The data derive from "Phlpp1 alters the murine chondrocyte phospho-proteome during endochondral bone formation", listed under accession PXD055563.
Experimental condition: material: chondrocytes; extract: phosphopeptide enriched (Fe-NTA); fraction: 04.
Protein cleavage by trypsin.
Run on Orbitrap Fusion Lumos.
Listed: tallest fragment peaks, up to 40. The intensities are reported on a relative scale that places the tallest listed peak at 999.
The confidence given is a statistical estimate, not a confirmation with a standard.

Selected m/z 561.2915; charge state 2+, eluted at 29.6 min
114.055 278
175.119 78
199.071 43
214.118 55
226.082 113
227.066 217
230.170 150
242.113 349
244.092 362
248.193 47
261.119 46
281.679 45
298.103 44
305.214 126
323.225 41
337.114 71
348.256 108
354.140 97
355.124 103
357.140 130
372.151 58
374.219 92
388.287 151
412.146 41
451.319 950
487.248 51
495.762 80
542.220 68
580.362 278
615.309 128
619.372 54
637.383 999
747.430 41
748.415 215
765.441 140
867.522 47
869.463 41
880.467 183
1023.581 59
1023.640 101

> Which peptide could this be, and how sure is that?
(ac)-AQDQGEK(tmtpro) - 99%

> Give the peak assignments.
y1 451.319
y2 580.362
y3 637.383
y4 765.441
y5 880.467
b1 114.055
b2 242.113
b3 357.140
b5 542.220
y3-H2O 619.372
y4-H2O 747.430
y4-NH3 748.415
y4-H2O++ 374.219
y6-H2O++ 495.762
a2 214.118
int QD 244.092
int QDQ 372.151
cleaved tag 305.214